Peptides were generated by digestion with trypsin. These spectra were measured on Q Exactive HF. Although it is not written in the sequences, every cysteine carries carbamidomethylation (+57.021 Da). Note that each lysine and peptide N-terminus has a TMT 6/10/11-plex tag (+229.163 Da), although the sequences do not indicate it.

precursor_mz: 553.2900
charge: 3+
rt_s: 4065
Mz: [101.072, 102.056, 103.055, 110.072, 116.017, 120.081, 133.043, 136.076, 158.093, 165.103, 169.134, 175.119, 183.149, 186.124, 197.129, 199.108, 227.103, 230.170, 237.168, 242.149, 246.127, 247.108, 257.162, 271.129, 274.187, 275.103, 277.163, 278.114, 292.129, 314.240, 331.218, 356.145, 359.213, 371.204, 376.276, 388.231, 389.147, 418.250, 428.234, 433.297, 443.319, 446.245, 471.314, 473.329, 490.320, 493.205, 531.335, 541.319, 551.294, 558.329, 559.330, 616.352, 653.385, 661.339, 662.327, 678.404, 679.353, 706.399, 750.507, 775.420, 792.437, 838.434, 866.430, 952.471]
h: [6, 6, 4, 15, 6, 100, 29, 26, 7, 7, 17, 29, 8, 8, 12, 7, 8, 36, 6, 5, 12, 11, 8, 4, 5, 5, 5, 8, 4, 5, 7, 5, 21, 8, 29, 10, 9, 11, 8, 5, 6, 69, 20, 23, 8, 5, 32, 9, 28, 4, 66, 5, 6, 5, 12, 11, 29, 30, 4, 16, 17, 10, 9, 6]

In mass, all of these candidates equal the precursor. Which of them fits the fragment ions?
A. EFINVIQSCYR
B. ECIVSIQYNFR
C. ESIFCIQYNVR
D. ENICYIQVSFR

Answer: C
Tally of matched b and y ions: 2 for A, 2 for B, 12 for C and 2 for D.

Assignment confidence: near certain, 99%
Annotation: 175.119 (y1+) | 274.187 (y2+) | 388.231 (y3+) | 551.294 (y4+) | 679.353 (y5+) | 792.437 (y6+) | 952.471 (y7+) | 359.213 (b1+) | 446.245 (b2+) | 559.330 (b3+) | 706.399 (b4+) | 866.430 (b5+) | 158.093 (y1-NH3+) | 257.162 (y2-NH3+) | 371.204 (y3-NH3+) | 662.327 (y5-NH3+) | 428.234 (b2-H2O+) | 541.319 (b3-H2O+) | 331.218 (a1+) | 418.250 (a2+) | 531.335 (a3+) | 678.404 (a4+) | 838.434 (a5+) | 242.149 (internal IQ) | 278.114 (internal YN) | 292.129 (internal QY) | 101.072 (immonium Q) | 102.056 (immonium E) | 120.081 (immonium F) | 133.043 (immonium C(cam)) | 136.076 (immonium Y) | 230.170 (whole tag)